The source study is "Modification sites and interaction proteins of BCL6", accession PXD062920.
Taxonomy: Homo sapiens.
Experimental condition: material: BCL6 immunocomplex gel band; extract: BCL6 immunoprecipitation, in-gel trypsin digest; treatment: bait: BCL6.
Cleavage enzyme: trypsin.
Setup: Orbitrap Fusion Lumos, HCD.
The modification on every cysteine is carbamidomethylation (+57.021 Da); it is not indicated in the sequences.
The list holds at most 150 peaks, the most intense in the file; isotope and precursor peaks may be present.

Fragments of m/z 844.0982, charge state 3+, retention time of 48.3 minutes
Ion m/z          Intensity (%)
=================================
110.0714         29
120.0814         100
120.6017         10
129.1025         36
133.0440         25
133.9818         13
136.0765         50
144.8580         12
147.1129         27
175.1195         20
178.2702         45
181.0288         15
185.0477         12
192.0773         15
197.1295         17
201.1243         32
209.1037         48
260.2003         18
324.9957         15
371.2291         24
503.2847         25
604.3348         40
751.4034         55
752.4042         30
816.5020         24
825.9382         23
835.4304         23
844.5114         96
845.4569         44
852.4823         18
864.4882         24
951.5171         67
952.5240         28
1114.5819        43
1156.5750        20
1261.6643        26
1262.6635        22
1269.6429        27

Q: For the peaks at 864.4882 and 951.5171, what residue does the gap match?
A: Gap of 87.0289 observed, consistent with residue mass 87.0320 for serine (S).

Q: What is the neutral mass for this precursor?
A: Neutral mass = 3 × (m/z − 1.00728) = 2529.273 Da.

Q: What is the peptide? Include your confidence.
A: {"AHKTVLMACSGLFYSIFTDQLK": "high"}

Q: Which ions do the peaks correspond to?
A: imm. H = 110.07, imm. F = 120.08, y1-H2O = 129.10, imm. C(cam) = 133.04, imm. Y = 136.08, y1 = 147.11, internal TV = 201.12, b2 = 209.10, y2 = 260.20, y3-NH3 = 371.23, y4 = 503.28, y5 = 604.33, y6 = 751.40, y6 iso1 = 752.40, b8 = 852.48, y7 = 864.49, y8 = 951.52, y8 iso1 = 952.52, y9 = 1114.58, b11 = 1156.58, y10 = 1261.66, y10 iso1 = 1262.66, b12 = 1269.64